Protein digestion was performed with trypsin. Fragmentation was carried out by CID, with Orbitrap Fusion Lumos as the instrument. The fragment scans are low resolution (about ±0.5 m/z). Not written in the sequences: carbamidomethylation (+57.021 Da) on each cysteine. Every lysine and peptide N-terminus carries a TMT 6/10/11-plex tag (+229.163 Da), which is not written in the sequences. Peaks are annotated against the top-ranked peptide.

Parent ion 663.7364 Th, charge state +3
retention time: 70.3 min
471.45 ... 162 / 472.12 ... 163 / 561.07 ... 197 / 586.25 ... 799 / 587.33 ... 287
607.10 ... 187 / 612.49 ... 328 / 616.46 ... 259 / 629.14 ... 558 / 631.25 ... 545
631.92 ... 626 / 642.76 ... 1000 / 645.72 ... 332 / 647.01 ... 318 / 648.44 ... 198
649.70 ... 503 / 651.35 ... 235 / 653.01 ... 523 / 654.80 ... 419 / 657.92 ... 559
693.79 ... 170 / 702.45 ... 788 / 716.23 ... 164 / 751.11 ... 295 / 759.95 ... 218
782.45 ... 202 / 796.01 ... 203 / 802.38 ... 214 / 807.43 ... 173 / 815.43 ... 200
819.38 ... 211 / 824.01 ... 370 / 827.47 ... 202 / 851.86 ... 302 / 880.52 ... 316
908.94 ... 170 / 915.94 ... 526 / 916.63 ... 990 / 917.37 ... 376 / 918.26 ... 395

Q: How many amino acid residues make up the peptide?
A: Number of residues: 11.

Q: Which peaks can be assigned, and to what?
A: 586.25 b_3 or b_6++, 702.45 y_8++, 657.92 parent-H2O+++, 824.01 y_10++, 751.11 b_9++ or y_9-H2O++, 759.95 y_9++, 819.38 y_5, 807.43 b_10++, 471.45 b_2 or y_2-H2O

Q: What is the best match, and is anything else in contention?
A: IQDKLNSNELK
Est. probability: 0.99

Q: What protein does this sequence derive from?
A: Calcineurin-binding protein cabin-1 (CABIN1, Q9Y6J0), residues 1103 to 1113.

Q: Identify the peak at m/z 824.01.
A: m/z 824.01 corresponds to y_10++, i.e. the last 10 residues (QDKLNSNELK), charge 2+.

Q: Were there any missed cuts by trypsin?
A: 1, C-terminal to K4.

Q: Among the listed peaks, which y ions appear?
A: y5, y8, y9 and y10.